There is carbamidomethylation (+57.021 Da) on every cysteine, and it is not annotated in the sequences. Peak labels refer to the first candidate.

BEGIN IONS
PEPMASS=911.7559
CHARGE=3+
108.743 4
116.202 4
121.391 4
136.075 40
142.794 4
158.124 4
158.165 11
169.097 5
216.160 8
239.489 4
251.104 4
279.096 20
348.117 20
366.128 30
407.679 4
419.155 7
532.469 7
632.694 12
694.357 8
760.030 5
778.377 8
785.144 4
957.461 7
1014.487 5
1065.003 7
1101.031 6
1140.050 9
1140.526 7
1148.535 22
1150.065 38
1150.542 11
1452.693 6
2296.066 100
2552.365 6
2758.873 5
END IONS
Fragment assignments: 1065.00 y(18)^2+ | 2296.07 b(20) | 1148.54 b(20)^2+ | 957.46 b(9)-64 | 1140.05 b(20)-17^2+
Proposed sequence: TM[Oxidation]KLDNSSQREIEEFLSEAACMK (0.55); TMKLDNSSQREIEEFLSEAACM[Oxidation]K (0.05)
Positional isomers that this scan does not fully resolve.
Neutral mass: 2732.246 Da

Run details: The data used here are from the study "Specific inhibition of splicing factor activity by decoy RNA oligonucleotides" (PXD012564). Organism: Homo sapiens. Sample details: strain: HEK293; material: nuclear extract; extract: biotinylated RNA oligonucleotide pull-down. Proteins were cut into peptides with trypsin. Mass spectrometer used: Q Exactive. Charge deconvolution was applied to those fragments whose charge was readable.